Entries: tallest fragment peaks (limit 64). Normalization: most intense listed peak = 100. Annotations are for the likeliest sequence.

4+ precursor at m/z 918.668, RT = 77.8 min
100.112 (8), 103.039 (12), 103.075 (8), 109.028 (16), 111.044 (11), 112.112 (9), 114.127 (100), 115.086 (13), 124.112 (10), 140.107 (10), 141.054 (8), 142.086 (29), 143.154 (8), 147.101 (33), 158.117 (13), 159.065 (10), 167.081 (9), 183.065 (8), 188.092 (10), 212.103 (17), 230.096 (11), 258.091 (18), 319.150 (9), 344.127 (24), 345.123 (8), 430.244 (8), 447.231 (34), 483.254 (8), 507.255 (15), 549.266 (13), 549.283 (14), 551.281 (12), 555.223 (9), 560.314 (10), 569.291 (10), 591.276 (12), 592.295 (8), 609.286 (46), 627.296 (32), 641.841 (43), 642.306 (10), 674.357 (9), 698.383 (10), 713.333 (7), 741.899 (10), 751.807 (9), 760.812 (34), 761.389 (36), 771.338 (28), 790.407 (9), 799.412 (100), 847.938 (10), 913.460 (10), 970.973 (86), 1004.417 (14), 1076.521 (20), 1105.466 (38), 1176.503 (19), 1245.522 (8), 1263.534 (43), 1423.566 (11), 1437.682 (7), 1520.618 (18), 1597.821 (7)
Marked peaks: 447.23 y4+ | 560.31 y5+ | 674.36 y6+ | 761.39 y7+ | 1004.42 y8+ | 1105.47 y9+ | 1176.50 y10+ | 1263.53 y11+ | 1423.57 y12+ | 1520.62 y13+ | 760.81 y13++ | 549.28 b2+ | 641.84 b6++ | 698.38 b7++ | 741.90 b8++ | 1597.82 b9+ | 799.41 b9++ | 847.94 b10++ | 913.46 b11++ | 970.97 b12++ | 1076.52 b14++ | 1245.52 y11-H2O+ | 751.81 y13-H2O++ | 790.41 b9-H2O++ | 212.10 int(PN) | 230.10 int(PC[Carbamidomethyl]-CO) | 258.09 int(PC[Carbamidomethyl]) | 344.13 int(DPM) | 345.12 int(PC[Carbamidomethyl]S) | 555.22 int(PMDPN)
Plausible peptides:
#1 [TMTpro]-EDGK[TMTpro]EDISDPMDPNPC[Carbamidomethyl]SATY[Phospho]SNLGQSR - almost certain
Modified residues: a TMTpro tag on the N-terminus, a TMTpro tag on K4, carbamidomethylation on C16 and phosphorylation on Y20 | Intensity explained: 56% | Source protein: Inactive tyrosine-protein kinase PEAK1 (PEAK1, Q9H792) | Protein positions: 1088-1114 | Species: Homo sapiens | Measured neutral mass: 3670.643 Da

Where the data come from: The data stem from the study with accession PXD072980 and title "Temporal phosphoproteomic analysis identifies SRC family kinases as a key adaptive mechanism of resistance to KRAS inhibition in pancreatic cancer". The sample is from Homo sapiens. Conditions of this sample: strain: SW1990; material: pancreatic cancer cells. The protein sample was treated with trypsin for digestion. Instrument = Orbitrap Exploris 480; fragmentation = HCD.